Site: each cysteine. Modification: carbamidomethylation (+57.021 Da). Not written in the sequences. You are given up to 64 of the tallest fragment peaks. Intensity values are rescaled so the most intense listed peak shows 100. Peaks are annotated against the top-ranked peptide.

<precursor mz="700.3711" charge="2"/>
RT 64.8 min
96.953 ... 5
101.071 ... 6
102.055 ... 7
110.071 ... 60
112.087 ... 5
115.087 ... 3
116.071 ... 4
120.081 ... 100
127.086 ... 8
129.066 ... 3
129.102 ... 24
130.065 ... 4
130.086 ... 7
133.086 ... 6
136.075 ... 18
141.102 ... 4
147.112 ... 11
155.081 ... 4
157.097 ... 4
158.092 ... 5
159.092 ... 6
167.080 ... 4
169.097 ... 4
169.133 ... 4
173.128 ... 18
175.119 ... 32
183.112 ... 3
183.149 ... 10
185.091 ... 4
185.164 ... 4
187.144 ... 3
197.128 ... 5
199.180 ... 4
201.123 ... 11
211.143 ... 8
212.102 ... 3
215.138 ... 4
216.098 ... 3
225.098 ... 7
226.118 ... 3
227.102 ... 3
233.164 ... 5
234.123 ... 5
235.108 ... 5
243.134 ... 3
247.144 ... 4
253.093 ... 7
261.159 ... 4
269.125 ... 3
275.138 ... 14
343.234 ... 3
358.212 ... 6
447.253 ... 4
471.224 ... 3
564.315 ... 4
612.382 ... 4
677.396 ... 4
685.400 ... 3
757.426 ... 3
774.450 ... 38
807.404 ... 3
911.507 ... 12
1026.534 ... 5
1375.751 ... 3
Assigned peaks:
imm. E: 102.055
imm. H: 110.071
imm. R-NH3: 112.087
imm. F: 120.081
y1-NH3+: 158.092
y1+: 175.119
PL-CO internal: 183.149
PL internal: 211.143
LE-CO internal: 215.138
DH-CO internal: 225.098
LF-CO internal: 233.164
LE internal: 243.134
a2+: 247.144
DH internal: 253.093
LF internal: 261.159
b2+: 275.138
PLF internal: 358.212
y7-H2O++: 447.253
b4-H2O+: 471.224
y4+: 564.315
y5+: 677.396
y6-NH3+: 757.426
y6+: 774.450
y7+: 911.507
y8+: 1026.534
Rank 1: (+27.99)-VFVDHPLFLER, probability 0.85
Elemental formula: C67H98N16O17 | Calculated monoisotopic mass: 1398.7296 Da | Bonds covered: 7 of 10 | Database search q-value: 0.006

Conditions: Cleaved with trypsin. Peptides were fragmented with HCD.